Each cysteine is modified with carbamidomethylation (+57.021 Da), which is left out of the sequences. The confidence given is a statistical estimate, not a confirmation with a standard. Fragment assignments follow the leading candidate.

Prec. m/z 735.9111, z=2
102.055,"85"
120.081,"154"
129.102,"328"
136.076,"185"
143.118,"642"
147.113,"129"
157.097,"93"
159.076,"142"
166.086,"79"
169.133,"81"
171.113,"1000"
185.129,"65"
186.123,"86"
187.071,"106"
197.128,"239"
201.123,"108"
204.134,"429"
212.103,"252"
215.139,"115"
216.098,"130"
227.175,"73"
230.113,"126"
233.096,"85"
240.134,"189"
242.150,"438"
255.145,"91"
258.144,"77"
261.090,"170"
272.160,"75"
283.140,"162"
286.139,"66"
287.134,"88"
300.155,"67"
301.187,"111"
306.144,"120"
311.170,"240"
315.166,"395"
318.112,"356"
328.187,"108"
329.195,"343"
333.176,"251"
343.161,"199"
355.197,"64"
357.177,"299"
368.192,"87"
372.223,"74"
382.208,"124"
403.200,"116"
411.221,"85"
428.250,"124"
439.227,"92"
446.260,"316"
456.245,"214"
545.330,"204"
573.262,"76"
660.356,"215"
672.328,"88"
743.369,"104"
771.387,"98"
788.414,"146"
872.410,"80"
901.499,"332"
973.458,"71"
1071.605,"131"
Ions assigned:
- 147.113: y1+ +K
- 204.134: y2+ +G
- 333.176: y3+ +E
- 446.260: y4+ +I
- 545.330: y5+ +V
- 660.356: y6+ +D
- 788.414: y7+ +Q
- 901.499: y8+ +L
- 1071.605: y10+ +GI
- 171.113: b2+ +VA
- 242.150: b3+ +A
- 129.102: y1-H2O+
- 186.123: y2-H2O+
- 315.166: y3-H2O+
- 428.250: y4-H2O+
- 771.387: y7-NH3+
- 311.170: b4-H2O+
- 382.208: b5-H2O+
- 439.227: b6-H2O+
- 143.118: a2+
- 159.076: internal AS
- 187.071: internal EG
- 212.103: internal AAS-H2O
- 216.098: internal SAG
- 227.175: internal IL
- 230.113: internal AAS
- 287.134: internal ASAG
- 300.155: internal IEG
- 328.187: internal DVI
- 343.161: internal QDV
- 357.177: internal LQD
- 456.245: internal LQDV
- 102.055: Imm-E
Sequences that fit:
* VAASAGILQDVIEGK, 0.99
Chemical formula: C64H111N17O22
Monoisotopic mass: 1469.8090 Da
Intensity explained: 67%
Bond coverage: 11 of 14
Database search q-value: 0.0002
Protein's organism: Saccharomyces cerevisiae
Precursor neutral mass: 1469.808 Da
Peptide ends: one end was not made by the enzyme
Residues the ladder does not order: V1-A2, S4-A5, G6-I7

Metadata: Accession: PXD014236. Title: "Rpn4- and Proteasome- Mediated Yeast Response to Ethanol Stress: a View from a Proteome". The sample derives from Saccharomyces cerevisiae. The sample: medium: YPD. Protein digestion was performed with trypsin. The experiment used Q Exactive HF as its mass spectrometer.